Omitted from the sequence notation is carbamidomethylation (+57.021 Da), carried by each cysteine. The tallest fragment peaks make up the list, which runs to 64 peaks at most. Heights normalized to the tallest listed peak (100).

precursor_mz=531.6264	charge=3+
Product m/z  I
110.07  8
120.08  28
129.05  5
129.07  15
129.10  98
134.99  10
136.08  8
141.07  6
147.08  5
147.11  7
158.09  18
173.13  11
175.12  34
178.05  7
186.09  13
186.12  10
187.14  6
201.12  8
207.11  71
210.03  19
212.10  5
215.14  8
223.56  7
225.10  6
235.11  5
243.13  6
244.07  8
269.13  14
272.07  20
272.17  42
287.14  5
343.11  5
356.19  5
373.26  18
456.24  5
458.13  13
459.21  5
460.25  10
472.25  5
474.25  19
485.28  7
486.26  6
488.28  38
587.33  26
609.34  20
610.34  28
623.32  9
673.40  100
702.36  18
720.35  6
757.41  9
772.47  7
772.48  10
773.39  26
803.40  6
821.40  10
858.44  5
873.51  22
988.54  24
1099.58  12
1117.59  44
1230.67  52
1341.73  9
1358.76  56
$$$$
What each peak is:
| m/z | ion |
|---|---|
| 120.08 | Imm-F |
| 158.09 | y1-NH3 |
| 173.13 | internal TV-CO |
| 175.12 | y1 |
| 186.12 | internal GK |
| 201.12 | internal TV |
| 207.11 | a2 |
| 215.14 | internal IE-CO |
| 235.11 | b2 |
| 243.13 | internal IE |
| 373.26 | y3 |
| 459.21 | internal IEDT |
| 486.26 | y9-NH3²⁺ |
| 488.28 | y4 |
| 673.40 | y6 |
| 720.35 | b6 |
| 772.47 | y7 |
| 803.40 | b7-H2O |
| 821.40 | b7 |
| 873.51 | y8 |
| 988.54 | y9 |
| 1099.58 | y10-H2O |
| 1117.59 | y10 |
| 1230.67 | y11 |
| 1341.73 | y12-NH3 |
| 1358.76 | y12 |
Ranked matches:
- SFKIEDTVGKDVVR [99%]
Molecular formula: C70H117N19O23
Calculated mass: 1591.8570 Da
Intensity explained: 53%
Bonds covered: 10 of 13
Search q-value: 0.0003
Protein: Putative glucokinase-2 (EMI2, Q04409)
Position in protein: 184-197
Taxon: Saccharomyces cerevisiae
Order not shown by the fragments: S1-F2, G9-K10

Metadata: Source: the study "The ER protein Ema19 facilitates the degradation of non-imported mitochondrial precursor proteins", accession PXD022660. The study covers Chlamydomonas reinhardtii and Saccharomyces cerevisiae. Sample conditions: material: cell lysate; medium: full medium with 2% glucose; extract: GFP-Trap co-immunoprecipitation, on-bead tryptic digest. Enzymatic digestion was performed using trypsin. MS/MS acquired on Q Exactive HF. Peaks come from MaxQuant's processed lists, in which most multiply charged fragments are given as 1+.